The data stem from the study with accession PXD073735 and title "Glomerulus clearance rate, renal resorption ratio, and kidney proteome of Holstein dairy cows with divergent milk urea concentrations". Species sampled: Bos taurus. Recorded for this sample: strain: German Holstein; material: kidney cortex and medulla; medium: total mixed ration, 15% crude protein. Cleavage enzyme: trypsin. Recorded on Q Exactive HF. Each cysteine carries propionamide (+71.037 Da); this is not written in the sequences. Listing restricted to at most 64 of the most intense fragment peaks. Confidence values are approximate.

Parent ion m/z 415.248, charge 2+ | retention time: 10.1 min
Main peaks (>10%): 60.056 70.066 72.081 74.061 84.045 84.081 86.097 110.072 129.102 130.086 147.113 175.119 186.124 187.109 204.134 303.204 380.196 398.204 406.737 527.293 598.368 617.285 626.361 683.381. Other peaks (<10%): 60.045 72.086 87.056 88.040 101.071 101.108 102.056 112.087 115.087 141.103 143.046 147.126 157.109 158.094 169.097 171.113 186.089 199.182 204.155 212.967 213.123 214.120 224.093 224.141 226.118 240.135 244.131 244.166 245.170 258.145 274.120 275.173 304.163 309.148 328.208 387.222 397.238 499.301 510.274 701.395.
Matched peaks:
mz,ion
72.08,immonium V
84.05,immonium E-H2O
84.08,immonium K-NH3
86.10,immonium L/I
101.07,immonium Q
101.11,immonium K
102.06,immonium E
112.09,immonium R-NH3
129.10,y1-H2O
130.09,y1-NH3
147.11,y1
186.12,y2-H2O
187.11,y2-NH3
204.13,y2
303.20,y3
406.74,prec-NH3 2+
499.30,a4
527.29,b4
598.37,a5
626.36,b5
683.38,b6
Proposed sequence: RQELVGK
Estimated probability: 75%
Other contenders: none found